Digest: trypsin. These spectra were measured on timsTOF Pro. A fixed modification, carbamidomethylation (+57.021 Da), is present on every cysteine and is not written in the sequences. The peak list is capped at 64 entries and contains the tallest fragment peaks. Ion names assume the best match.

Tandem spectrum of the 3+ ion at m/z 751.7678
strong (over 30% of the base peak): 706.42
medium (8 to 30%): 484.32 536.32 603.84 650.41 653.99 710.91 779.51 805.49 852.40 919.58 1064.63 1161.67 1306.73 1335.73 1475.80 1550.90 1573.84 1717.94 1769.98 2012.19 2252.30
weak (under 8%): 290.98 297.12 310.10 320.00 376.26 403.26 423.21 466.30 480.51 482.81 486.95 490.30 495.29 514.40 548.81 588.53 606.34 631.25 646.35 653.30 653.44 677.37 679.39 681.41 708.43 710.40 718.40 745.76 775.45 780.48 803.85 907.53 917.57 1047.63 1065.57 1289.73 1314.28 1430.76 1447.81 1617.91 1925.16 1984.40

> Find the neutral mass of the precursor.
2252.282 Da, calculated as (m/z − 1.00728) × 3.

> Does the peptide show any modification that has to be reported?
No, there is none to report.

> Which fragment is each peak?
ion	m/z
y4	536.32
y6 +GL	706.42
y7 +V	805.49
y7(2+)	403.26
y9 +EL	1047.63
y10 +N	1161.67
y11 +Q	1289.73
y14 +VNA	1573.84
y16 +PV	1769.98
b4	484.32
b7 +PVV	779.51
b11(2+)	603.84
b12 +E	1335.73
b4-H2O	466.30
b17-NH3(2+)	907.53
precursor-H2O(3+)	745.76

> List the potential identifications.
* IEKLPVVNAQNELVGLITFR, probability 99%

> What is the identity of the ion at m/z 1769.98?
It is y16 at m/z 1769.98: the last 16 residues (PVVNAQNELVGLITFR), charge 1+.